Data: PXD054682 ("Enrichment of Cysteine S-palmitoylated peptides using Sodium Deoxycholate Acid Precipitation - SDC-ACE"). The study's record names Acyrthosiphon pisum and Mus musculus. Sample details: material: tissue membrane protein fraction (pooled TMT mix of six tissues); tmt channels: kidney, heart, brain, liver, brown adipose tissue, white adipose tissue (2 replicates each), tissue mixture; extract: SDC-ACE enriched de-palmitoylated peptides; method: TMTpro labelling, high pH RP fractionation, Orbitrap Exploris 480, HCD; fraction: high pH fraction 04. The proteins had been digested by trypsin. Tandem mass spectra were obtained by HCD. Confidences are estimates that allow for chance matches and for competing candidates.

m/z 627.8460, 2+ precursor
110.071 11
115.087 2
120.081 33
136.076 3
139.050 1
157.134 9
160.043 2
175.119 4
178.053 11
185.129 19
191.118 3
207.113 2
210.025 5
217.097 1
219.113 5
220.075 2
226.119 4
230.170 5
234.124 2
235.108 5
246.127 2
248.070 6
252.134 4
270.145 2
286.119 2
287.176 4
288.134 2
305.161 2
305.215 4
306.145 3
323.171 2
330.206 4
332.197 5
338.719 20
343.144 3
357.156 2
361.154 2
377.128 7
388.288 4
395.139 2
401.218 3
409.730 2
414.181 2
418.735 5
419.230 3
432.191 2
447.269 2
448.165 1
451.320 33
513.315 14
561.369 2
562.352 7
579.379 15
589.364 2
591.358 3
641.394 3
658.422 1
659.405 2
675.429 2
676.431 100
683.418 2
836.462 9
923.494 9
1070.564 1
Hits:
1. IAFSC[Carbamidomethyl]PQK[TMTpro] - 99%
Mods: carbamidomethylation on C5 and a TMTpro tag on K8 | Calculated monoisotopic mass: 1253.6763 Da | Precursor error: +0.9 ppm | Bonds covered: 6 of 7 | Source protein: Glyoxalase domain-containing protein 4 (Glod4, Q9CPV4) | Location: 202-209 | Species: Mus musculus | Neutral mass: 1253.677 Da
Fragment assignments:
imm F: 120.08
a2: 157.13
b2: 185.13
int AF-CO: 191.12
int FS-CO: 207.11
int FS-H2O: 217.10
int AF: 219.11
int SC[Carbamidomethyl]-CO: 220.08
int PQ: 226.12
int FS: 235.11
int SC[Carbamidomethyl]: 248.07
int AFS-H2O: 288.13
tag ion: 305.22
int AFS: 306.15
b3: 332.20
int FSC[Carbamidomethyl]-H2O: 377.13
int FSC[Carbamidomethyl]: 395.14
b4-H2O: 401.22
y4++: 418.74
b4: 419.23
y1: 451.32
y2-H2O: 561.37
y2-NH3: 562.35
y2: 579.38
y3-H2O: 658.42
y3-NH3: 659.41
y3: 676.43
y4: 836.46
y5: 923.49
y6: 1070.56